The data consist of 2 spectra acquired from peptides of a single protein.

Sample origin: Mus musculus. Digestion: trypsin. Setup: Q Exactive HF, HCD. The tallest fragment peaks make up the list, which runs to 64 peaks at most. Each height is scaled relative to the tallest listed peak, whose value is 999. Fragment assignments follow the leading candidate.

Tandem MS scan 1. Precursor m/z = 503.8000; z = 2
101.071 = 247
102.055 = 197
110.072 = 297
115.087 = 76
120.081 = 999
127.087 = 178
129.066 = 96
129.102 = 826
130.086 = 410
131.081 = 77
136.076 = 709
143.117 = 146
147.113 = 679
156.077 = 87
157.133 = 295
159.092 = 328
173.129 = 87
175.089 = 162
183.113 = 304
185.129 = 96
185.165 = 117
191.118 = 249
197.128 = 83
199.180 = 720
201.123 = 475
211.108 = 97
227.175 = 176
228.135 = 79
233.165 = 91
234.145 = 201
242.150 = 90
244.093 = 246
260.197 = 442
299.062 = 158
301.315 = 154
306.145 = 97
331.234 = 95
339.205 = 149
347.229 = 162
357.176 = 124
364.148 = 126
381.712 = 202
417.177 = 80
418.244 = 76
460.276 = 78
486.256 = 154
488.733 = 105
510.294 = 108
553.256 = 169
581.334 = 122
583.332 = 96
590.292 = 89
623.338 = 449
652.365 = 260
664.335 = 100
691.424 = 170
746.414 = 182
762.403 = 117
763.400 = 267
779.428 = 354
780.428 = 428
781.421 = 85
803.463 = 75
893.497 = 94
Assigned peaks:
| m/z | ion |
|---|---|
| 147.113 | y(1) +K |
| 234.145 | y(2) +S |
| 347.229 | y(3) +L |
| 510.294 | y(4) +Y |
| 581.334 | y(5) +A |
| 652.365 | y(6) +A |
| 780.428 | y(7) +Q |
| 893.497 | y(8) +L |
| 227.175 | b(2) +LL |
| 129.102 | y(1)-H2O |
| 130.086 | y(1)-NH3 |
| 762.403 | y(7)-H2O |
| 763.400 | y(7)-NH3 |
| 381.712 | y(7)-H2O++ |
| 199.180 | a(2) |
| 306.145 | int AAY |
| 101.071 | imm. Q |
| 136.076 | imm. Y |
Likeliest peptide: LLQAAYLSK 0.99
Probable second peptide in the scan: EVGVYEALK (2+, m/z 504.27): y(2) 260.197, y(3) 331.234, y(4) 460.276, y(5) 623.338, y(7) 779.428

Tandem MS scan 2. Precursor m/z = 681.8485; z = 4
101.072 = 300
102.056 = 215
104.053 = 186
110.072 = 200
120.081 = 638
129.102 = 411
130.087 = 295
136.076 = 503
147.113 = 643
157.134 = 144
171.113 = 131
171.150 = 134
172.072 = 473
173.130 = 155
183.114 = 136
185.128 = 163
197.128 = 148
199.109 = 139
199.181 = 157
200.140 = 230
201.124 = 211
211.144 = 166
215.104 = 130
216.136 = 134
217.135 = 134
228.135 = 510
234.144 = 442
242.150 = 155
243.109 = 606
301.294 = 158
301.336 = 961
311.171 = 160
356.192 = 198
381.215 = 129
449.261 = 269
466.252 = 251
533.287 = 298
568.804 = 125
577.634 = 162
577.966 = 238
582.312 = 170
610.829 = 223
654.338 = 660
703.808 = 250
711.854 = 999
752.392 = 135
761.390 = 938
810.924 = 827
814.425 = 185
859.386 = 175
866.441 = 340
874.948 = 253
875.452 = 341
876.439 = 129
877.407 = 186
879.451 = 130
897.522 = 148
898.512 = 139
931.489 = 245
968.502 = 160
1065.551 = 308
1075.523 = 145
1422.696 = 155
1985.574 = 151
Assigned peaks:
| m/z | ion |
|---|---|
| 147.113 | y(1) +K |
| 234.144 | y(2) +S |
| 381.215 | y(3) +F |
| 582.312 | y(10)++ |
| 610.829 | y(11)++ +G |
| 654.338 | y(12)++ +S |
| 1422.696 | y(13) +D |
| 711.854 | y(13)++ |
| 761.390 | y(14)++ +V |
| 810.924 | y(15)++ +V |
| 874.948 | y(16)++ +Q |
| 172.072 | b(2) +GN |
| 243.109 | b(3) +A |
| 356.192 | b(4) +L |
| 877.407 | b(8) |
| 129.102 | y(1)-H2O |
| 130.087 | y(1)-NH3 |
| 216.136 | y(2)-H2O |
| 752.392 | y(14)-H2O++ |
| 866.441 | y(16)-NH3++ |
| 859.386 | b(8)-H2O |
| 157.134 | int AL-CO |
| 173.130 | int TV-CO |
| 183.114 | int TV-H2O |
| 185.128 | int AL |
| 197.128 | int PV |
| 200.140 | int VQ-CO |
| 201.124 | int TV |
| 215.104 | int VD |
| 228.135 | int VQ |
| 242.150 | int LQ |
| 101.072 | imm. Q |
| 102.056 | imm. E |
| 104.053 | imm. M |
| 120.081 | imm. F |
| 136.076 | imm. Y |
| 875.452 | y(16)++ isotope |
Likeliest peptide: GNALQYETVQVVDSGPVLRDMAFSK 0.99

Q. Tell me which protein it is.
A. Plexin-A4 (Plxna4, Q80UG2).